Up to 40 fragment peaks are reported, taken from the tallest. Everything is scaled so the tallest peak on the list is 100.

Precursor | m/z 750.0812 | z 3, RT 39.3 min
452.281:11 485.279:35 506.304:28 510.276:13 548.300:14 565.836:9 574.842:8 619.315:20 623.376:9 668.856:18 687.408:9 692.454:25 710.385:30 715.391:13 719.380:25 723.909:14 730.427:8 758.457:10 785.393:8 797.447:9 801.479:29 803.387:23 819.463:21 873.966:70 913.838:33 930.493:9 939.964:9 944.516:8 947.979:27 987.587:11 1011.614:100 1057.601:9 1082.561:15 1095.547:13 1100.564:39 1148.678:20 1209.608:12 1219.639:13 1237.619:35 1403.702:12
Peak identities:
730.427: y6
801.479: y7
1011.614: y9
506.304: y9^2
1148.678: y10
574.842: y10^2
803.387: b7
1100.564: b10
1237.619: b11
619.315: b11^2
873.966: b16^2
930.493: b17^2
565.836: y10-18^2
785.393: b7-18
1082.561: b10-18
715.391: b13-18^2
623.376: internal PLAIDL
Proposed peptides:
1. [Gln->pyro-Glu]-QSITDKFPTVHPLAIDLIEK | strong
Modifications: cyclisation to pyroglutamate on the N-terminus; Calculated mass: 2247.2151 Da; Cleavages seen: 7 of 19; Protein match: Mitogen-activated protein kinase 6 (MPK6, Q39026); Location: 308-327; Species: Arabidopsis thaliana; Neutral mass: 2247.222 Da

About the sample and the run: Derived from Arabidopsis thaliana. Sample details: material: rosette leaf, StrepTactin affinity eluate. The peptides result from digestion with trypsin. Mass spectrometer used: Q Exactive.